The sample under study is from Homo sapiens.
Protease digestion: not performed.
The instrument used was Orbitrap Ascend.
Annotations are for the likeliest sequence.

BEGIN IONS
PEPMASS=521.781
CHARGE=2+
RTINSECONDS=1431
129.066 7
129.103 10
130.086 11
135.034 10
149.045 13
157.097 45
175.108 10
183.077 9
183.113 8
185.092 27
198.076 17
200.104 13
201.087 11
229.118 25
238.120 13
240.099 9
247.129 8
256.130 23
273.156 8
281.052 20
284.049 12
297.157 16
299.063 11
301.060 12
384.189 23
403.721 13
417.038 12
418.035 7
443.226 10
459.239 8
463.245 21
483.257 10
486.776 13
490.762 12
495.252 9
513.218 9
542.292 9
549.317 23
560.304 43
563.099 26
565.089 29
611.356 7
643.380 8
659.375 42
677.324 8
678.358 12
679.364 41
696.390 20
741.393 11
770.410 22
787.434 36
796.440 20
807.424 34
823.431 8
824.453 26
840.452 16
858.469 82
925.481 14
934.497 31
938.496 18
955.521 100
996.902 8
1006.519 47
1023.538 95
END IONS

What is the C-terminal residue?
That is valine (V).

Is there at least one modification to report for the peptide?
No, none to report.

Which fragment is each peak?
247.129 y2
560.304 y5
659.375 y6
787.434 y7
858.469 y8
955.521 y9
185.092 b2
256.130 b3
384.189 b4
483.257 b5
611.356 b6
796.440 b8
925.481 b9
463.245 b9^2
229.118 y2-H2O
542.292 y5-H2O
770.410 y7-NH3
840.452 y8-H2O
938.496 y9-NH3
238.120 b3-H2O
157.097 a2
200.104 internal AQ
297.157 internal PAQ
443.226 internal KGQE

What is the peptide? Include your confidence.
{"SPAQVKGQEV": "99%"}

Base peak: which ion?
m/z 955.521 represents y9, namely the last 9 residues (PAQVKGQEV), charge 1+.

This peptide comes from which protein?
55 kDa erythrocyte membrane protein (MPP1, Q00013), residues 57 to 66.

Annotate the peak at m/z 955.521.
The ion y9 gives the peak at m/z 955.521; it corresponds to the last 9 residues (PAQVKGQEV), charge 1+.

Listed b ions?
b2, b3, b4, b5, b6, b8 and b9.